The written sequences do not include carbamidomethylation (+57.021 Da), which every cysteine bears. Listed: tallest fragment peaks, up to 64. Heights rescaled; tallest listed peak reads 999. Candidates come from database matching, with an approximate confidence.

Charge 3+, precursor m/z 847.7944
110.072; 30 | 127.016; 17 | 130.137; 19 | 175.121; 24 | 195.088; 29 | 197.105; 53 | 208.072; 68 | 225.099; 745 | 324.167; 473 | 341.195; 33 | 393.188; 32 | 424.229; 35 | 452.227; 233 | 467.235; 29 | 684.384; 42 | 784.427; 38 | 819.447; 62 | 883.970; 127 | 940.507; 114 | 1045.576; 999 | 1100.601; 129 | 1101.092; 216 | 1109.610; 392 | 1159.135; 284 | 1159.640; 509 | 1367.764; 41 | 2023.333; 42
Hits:
#1 SHVQPLLAEAEISFTLMLTERR (confidence 90%)
Mods: none
Elemental formula: C112H185N31O34S
Precursor mass error: +7.6 ppm
Bond coverage: 6 of 21
Source protein: Sphingosine kinase 1 (SPHK1, Q9NYA1)
Residues: 36-57
Protein's organism: Homo sapiens
Assigned peaks: 1045.576 (y18++); 225.099 (b2+); 1159.640 (y20++ 13C); 324.167 (b3+); 1109.610 (y19++); 1159.135 (y20++); 452.227 (b4+); 1101.092 (y19-NH3++); 1100.601 (y19-H2O++); 883.970 (y15++); 940.507 (y16++); 197.105 (a2+); 424.229 (a4+); 110.072 (immonium H); 175.121 (y1+)

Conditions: Derived from Homo sapiens. Enzymatic digestion was performed using trypsin. How were the ions fragmented? By HCD.